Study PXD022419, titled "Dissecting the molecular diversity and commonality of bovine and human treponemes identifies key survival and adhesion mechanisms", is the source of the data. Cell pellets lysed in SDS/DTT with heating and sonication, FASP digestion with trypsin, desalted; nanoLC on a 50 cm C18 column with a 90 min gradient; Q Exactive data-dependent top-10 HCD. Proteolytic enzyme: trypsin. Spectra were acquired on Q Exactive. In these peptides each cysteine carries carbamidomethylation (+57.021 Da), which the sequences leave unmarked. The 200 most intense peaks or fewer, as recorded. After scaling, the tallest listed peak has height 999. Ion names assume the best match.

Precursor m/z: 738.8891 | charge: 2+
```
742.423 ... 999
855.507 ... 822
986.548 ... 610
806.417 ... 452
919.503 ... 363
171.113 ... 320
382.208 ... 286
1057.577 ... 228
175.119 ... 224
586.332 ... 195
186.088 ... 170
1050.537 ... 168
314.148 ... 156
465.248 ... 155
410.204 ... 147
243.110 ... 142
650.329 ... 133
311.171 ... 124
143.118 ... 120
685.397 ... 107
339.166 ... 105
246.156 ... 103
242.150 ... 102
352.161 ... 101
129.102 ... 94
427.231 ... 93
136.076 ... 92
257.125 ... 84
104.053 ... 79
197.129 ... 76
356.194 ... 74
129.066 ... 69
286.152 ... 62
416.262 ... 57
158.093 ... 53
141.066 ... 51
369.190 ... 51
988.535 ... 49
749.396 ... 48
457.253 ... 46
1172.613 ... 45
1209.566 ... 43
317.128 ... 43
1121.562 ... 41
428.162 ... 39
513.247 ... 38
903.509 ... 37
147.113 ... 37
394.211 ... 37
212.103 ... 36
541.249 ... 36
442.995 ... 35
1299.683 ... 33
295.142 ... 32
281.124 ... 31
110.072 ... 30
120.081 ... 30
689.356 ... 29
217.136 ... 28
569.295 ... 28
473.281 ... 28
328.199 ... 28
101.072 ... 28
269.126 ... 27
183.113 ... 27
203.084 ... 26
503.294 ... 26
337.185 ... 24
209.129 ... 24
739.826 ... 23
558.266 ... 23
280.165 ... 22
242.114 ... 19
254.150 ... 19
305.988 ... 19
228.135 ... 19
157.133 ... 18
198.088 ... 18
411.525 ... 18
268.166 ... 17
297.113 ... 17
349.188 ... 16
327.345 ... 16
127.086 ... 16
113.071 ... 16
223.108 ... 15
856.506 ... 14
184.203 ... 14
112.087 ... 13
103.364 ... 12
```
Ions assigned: 175.119: y_1 | 246.156: y_2 | 416.262: y_4 | 650.329: y_6 | 749.396: y_7 | 806.417: y_8 | 919.503: y_9 | 1050.537: y_10 | 171.113: b_2 | 242.150: b_3 | 356.194: b_4 | 427.231: b_5 | 558.266: b_6 | 158.093: y_1-NH3 | 328.199: y_3-NH3 | 586.332: y_6-CH4SO | 685.397: y_7-CH4SO | 742.423: y_8-CH4SO | 855.507: y_9-CH4SO | 986.548: y_10-CH4SO | 1057.577: y_11-CH4SO | 1299.683: y_14-CH4SO | 339.166: b_4-NH3 | 410.204: b_5-NH3 | 541.249: b_6-NH3 | 143.118: a_2 | 243.110: int. GAN | 257.125: int. ANA | 314.148: int. GANA | 317.128: int. NAM | 104.053: Imm-M | 112.087: Imm-R-NH3 | 856.506: y_9-CH4SO iso1
Best candidate: LGANAMLGVSM[Oxidation]AVAR, very strong, 99%
Modifications: oxidation on M11
Chemical formula: C61H109N19O19S2
Backbone bonds with an ion: 11 of 14
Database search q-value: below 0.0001
Observed mass: 1475.764 Da
Residues whose order the peaks leave open: L1-G2, S10-M11, A12-V13